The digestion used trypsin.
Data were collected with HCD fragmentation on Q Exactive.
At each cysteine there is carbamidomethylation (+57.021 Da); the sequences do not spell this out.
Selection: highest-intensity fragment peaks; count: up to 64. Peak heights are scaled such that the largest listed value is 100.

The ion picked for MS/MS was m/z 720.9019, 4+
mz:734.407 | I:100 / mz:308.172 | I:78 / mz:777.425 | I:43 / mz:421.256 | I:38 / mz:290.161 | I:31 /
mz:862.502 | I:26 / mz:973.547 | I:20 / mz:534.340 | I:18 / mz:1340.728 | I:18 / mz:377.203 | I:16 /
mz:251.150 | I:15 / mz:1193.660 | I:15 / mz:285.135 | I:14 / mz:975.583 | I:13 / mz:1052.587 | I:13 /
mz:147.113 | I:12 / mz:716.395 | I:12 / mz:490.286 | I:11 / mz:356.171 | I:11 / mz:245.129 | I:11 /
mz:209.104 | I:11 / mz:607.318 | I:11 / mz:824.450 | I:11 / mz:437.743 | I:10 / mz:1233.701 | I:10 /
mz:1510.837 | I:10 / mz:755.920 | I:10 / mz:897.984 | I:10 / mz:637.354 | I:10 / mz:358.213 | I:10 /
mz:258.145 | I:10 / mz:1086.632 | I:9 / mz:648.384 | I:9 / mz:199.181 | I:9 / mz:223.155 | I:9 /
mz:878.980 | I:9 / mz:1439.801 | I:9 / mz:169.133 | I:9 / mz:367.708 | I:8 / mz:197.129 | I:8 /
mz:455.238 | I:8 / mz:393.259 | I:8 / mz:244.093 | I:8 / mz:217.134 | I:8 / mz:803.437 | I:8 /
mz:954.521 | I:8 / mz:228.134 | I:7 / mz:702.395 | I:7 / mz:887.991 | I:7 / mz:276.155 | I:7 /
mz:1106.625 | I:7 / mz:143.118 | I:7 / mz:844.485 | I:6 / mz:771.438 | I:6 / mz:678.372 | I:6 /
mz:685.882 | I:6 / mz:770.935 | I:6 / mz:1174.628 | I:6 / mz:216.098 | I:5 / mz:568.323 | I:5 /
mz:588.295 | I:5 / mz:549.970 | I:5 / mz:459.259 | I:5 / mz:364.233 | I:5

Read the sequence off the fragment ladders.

The precursor m/z of 720.9019 at charge 4+ translates to a neutral mass of 2879.578 Da.

y ions: C-terminus first, starting mass water plus a proton (19.018):
y1 147.113: +128.095 = K
y2 276.155: +129.042 = E
y3 377.203: +101.048 = T
y4 490.286: +113.083 = L/I
y5 637.354: +147.068 = F
y6 734.407: +97.053 = P
y7 862.502: +128.095 = K
y8 975.583: +113.081 = L/I
y9 1106.625: +131.042 = M
y10 1193.660: +87.035 = S
y11 1340.728: +147.068 = F
y12 1439.801: +99.073 = V
y13 1510.837: +71.036 = A
Going from the last y ion to the whole peptide (MH+): 1369.75 = a gap, not read here

b ladder, starting at 1.007 for a proton, read from the N-terminus:
b ion 308.172: +307.165 = a gap, not read here
b ion 421.256: +113.084 = L/I
b ion 534.340: +113.084 = L/I
b ion 648.384: +114.044 = N
b ion 777.425: +129.041 = E
b ion 973.547: +196.122 = a gap (could be P + V, in either order)
b ion 1086.632: +113.085 = L/I
b ion 1233.701: +147.069 = F

Between the cleavages of b 1233.701 and y 1510.837, by the precursor mass: 137.06 = H

Sequence with mass gaps: [307.165]LLNE[196.122]LFHAVFSMLKPFLTEK. Each L may be isoleucine.

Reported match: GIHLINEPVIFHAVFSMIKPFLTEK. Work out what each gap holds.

GIH weighs 307.164, for the gap of 307.165.
PV weighs 196.121, for the gap of 196.122.
Whole peptide: calculated 2879.577 Da, measured 2879.578.

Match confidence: almost certain, 99%
Peak identities: 147.113: y1; 276.155: y2; 377.203: y3; 490.286: y4; 637.354: y5; 734.407: y6; 367.708: y6++; 862.502: y7; 975.583: y8; 1106.625: y9; 1193.660: y10; 1340.728: y11; 1439.801: y12; 1510.837: y13; 755.920: y13++; 824.450: y14++; 549.970: y14+++; 897.984: y15++; 954.521: y16++; 1052.587: y18++; 678.372: y23++++; 308.172: b3; 421.256: b4; 534.340: b5; 648.384: b6; 777.425: b7; 437.743: b8++; 973.547: b9; 1086.632: b10; 1233.701: b11; 685.882: b12++; 770.935: b14++; 887.991: b16++; 716.395: b19+++; 258.145: y2-H2O; 290.161: b3-H2O; 878.980: b16-H2O++; 143.118: a2; 393.259: a4; 169.133: internal-PV-CO; 197.129: internal-PV; 209.104: internal-HA; 216.098: internal-NE-CO; 217.134: internal-PF-CO; 223.155: internal-IH-CO; 228.134: internal-IN; 244.093: internal-NE; 245.129: internal-PF; 251.150: internal-IH; 285.135: internal-FH; 356.171: internal-FHA; 358.213: internal-PFL; 364.233: internal-IHL; 455.238: internal-FHAV; 459.259: internal-PFLT; 771.438: b14++ isotope